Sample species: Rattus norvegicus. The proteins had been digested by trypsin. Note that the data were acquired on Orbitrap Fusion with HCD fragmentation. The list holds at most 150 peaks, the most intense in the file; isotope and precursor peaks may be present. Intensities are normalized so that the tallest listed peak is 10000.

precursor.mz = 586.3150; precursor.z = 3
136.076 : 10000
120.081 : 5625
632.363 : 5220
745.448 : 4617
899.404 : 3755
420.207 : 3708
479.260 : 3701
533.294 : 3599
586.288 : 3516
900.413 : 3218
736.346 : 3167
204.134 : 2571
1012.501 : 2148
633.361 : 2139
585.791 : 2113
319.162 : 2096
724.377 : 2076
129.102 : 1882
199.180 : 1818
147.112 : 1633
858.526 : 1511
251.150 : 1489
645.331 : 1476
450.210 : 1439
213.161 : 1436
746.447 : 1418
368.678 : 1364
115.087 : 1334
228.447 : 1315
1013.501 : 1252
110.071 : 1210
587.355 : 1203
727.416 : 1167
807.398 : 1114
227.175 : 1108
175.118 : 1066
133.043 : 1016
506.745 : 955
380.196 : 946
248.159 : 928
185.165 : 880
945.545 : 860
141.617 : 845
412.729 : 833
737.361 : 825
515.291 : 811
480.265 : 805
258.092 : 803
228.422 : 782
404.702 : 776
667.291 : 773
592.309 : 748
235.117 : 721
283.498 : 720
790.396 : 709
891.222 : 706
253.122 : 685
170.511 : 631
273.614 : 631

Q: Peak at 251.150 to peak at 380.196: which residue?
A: Gap 129.046: glutamate (E), residue mass 129.043.

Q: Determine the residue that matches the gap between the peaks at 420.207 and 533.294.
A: The residue matching the gap of 113.087 is leucine or isoleucine (L/I), residue mass 113.084.

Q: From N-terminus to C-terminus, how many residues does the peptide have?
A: 15 residues in total.

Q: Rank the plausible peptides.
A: IHEVPC(+57.02)YLIVLTDGK (prob. 99%)

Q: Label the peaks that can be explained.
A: immonium H = 110.071, y1-H2O = 129.102, immonium C(cam) = 133.043, immonium Y = 136.076, y1 = 147.112, IV-CO internal = 185.165, LI-CO internal = 199.180, y2 = 204.134, IV internal = 213.161, LI internal = 227.175, b2 = 251.150, PC(+57.02) internal = 258.092, y3 = 319.162, b6++ = 368.678, b3 = 380.196, y4 = 420.207, b7++ = 450.210, b4 = 479.260, b4 13C = 480.265, b8++ = 506.745, y5-H2O = 515.291, y5 = 533.294, y6 = 632.363, y6 13C = 633.361, b6 = 736.346, y7 = 745.448, y7 13C = 746.447, y8 = 858.526, b7 = 899.404, b7 13C = 900.413, b8 = 1012.501, b8 13C = 1013.501

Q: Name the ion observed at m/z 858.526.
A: The peak at m/z 858.526 is assigned to y8, which represents the last 8 residues (LIVLTDGK), charge 1+.